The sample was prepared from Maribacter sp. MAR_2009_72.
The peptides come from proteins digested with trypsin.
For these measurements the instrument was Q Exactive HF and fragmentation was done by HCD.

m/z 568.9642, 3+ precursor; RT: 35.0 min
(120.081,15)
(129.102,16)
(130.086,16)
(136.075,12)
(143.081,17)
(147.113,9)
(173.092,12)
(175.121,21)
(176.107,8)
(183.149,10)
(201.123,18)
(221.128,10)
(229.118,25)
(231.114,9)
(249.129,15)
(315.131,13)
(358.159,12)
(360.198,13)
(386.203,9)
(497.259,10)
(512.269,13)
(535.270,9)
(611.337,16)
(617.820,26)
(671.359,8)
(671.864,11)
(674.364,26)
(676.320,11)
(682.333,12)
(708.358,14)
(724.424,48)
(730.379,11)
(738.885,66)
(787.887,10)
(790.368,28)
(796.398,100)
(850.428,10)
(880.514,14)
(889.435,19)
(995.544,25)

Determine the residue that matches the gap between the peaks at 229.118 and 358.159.
Observed difference: 129.041. Matching residue: glutamate (E). Residue mass: 129.043.

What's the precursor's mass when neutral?
1703.871 Da; that is (m/z − 1.00728) times 3.

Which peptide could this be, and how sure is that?
* IDEIVREPAGGAHANR: 0.99

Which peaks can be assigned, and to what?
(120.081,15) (none)
(129.102,16) (none)
(130.086,16) (none)
(136.075,12) (none)
(143.081,17) (none)
(147.113,9) (none)
(173.092,12) (none)
(175.121,21) (y1)
(176.107,8) (none)
(183.149,10) (none)
(201.123,18) (a2)
(221.128,10) (none)
(229.118,25) (b2)
(231.114,9) (none)
(249.129,15) (y4(2+))
(315.131,13) (none)
(358.159,12) (b3)
(360.198,13) (y3)
(386.203,9) (none)
(497.259,10) (y4)
(512.269,13) (b9(2+))
(535.270,9) (none)
(611.337,16) (none)
(617.820,26) (y12(2+))
(671.359,8) (none)
(671.864,11) (none)
(674.364,26) (y13(2+))
(676.320,11) (none)
(682.333,12) (y7)
(708.358,14) (none)
(724.424,48) (none)
(730.379,11) (y14-NH3(2+))
(738.885,66) (y14(2+))
(787.887,10) (y15-NH3(2+))
(790.368,28) (none)
(796.398,100) (y15(2+))
(850.428,10) (y9)
(880.514,14) (none)
(889.435,19) (none)
(995.544,25) (none)

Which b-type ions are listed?
b2, b3 and b9.